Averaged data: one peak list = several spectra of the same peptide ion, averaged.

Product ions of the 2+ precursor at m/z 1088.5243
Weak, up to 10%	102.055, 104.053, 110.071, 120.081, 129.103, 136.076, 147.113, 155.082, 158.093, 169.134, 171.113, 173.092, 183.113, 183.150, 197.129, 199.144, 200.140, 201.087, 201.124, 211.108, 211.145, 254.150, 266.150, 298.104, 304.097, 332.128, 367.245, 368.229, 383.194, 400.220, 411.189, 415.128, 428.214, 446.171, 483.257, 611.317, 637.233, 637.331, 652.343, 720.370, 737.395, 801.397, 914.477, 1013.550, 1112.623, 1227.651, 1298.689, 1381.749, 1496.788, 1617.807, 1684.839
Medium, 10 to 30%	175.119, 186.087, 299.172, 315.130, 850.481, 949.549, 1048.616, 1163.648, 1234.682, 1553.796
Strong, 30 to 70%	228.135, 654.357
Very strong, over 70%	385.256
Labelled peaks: 102.055 E immonium | 104.053 M immonium | 120.081 F immonium | 155.082 internal PG | 158.093 y1-NH3 | 173.092 internal AE-CO | 175.119 y1 | 183.150 internal PL-CO | 186.087 internal NA | 199.144 internal VV | 200.140 a2 | 201.087 internal AE | 211.108 b2-NH3 | 211.145 internal PL | 228.135 b2 | 299.172 b3 | 304.097 internal MGD | 315.130 internal NAE | 332.128 internal AEM | 367.245 y3-H2O | 368.229 y3-NH3 | 383.194 internal GDPL | 385.256 y3 | 400.220 a4 | 411.189 b4-NH3 | 428.214 b4 | 446.171 internal NAEM | 483.257 y4-NH3 | 637.331 y6-NH3 | 654.357 y6 | 737.395 y7-CH4SO | 801.397 y7 | 850.481 y8-CH4SO | 914.477 y8 | 949.549 y9-CH4SO | 1013.550 y9 | 1048.616 y10-CH4SO | 1112.623 y10 | 1163.648 y11-CH4SO | 1227.651 y11 | 1234.682 y12-CH4SO | 1298.689 y12 | 1381.749 y13-CH4SO | 1496.788 y14-CH4SO | 1553.796 y15-CH4SO | 1617.807 y15 | 1684.839 y16-CH4SO
Sequences that fit:
- INAEMGDFADVVLM(ox)PGDPLR: 0.99
Chemical formula: C94H150N24O31S2
Calculated mass: 2175.0340 Da
Cleavages seen: 13 of 19

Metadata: This one is from Escherichia coli. Ions fragmented via HCD.